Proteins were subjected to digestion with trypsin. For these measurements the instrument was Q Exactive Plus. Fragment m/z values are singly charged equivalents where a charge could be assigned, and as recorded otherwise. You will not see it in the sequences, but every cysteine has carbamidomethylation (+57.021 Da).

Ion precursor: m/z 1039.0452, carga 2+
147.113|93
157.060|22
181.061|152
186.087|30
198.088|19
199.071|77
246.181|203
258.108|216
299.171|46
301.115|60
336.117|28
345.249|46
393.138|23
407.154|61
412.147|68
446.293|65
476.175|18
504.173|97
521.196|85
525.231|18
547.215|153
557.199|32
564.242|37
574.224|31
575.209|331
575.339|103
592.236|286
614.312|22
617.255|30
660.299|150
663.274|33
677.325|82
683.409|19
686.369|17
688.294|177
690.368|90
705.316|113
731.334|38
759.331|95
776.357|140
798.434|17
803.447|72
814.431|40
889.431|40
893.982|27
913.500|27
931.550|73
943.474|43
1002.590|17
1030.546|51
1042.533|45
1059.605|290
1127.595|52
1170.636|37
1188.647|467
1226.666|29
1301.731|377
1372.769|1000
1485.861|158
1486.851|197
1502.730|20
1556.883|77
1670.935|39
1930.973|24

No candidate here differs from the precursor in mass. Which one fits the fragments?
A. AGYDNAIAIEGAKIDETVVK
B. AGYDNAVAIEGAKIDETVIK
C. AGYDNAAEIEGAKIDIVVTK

Choice A, AGYDNAIAIEGAKIDETVVK.

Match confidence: 99%
Identified fragments:
ion	m/z
y13+	1372.769
y11+	1188.647
y12+	1301.731
b6-NH3+	575.209
y10+	1059.605
b6+	592.236
internal-EGA	258.108
y2+	246.181
b7-NH3+	688.294
y14+	1485.861
b8+	776.357
b7+	705.316
y5+	575.339
b5-NH3+	504.173
b8-NH3+	759.331
y1+	147.113
y6+	690.368
b5+	521.196
a7+	677.325
y15+	1556.883
y8+	931.550
y7+	803.447
y4+	446.293
b4+	407.154
internal-DNA	301.115
precursor-NH3++	1030.546
y3+	345.249
internal-NAI	299.171
b9+	889.431
y16+	1670.935
y11-H2O+	1170.636
a6+	564.242
b6-H2O+	574.224
internal-NA	186.087
internal-GYD	336.117
b19+	1930.973
internal-YDN	393.138
b15+	1502.730
y9+	1002.590